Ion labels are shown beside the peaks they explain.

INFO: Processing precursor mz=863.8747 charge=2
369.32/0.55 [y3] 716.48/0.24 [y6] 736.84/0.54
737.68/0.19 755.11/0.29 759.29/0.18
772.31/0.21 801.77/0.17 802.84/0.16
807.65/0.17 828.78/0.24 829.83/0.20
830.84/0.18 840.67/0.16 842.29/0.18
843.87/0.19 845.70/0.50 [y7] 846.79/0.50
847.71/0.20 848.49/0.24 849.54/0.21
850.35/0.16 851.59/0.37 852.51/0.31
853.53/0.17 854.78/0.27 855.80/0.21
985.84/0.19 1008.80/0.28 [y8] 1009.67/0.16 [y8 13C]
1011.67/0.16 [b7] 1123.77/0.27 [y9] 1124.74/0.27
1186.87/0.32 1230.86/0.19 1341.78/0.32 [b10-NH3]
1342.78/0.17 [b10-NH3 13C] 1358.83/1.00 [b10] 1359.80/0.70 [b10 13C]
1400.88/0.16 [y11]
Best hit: YYNYDYEFAEPPR
Match confidence: 99%
Theoretical neutral mass: 1725.7311 Da | Precursor error: +2.2 ppm | Order not fixed by the main ion series: N3-Y4, F8-E10, P11-R13

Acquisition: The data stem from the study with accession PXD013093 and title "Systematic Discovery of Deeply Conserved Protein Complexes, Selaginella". Taxonomy: Selaginella moellendorffii. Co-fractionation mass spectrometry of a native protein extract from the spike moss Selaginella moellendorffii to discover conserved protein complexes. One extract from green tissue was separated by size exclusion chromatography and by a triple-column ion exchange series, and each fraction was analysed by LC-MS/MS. Sample details: run type: fraction series; material: green tissue; extract: native protein extract, size exclusion chromatography; fraction: SEC fraction 26. The enzyme used for digestion was trypsin. Note that the instrument was Orbitrap Fusion Lumos. Fragment tolerance: 0.5 m/z.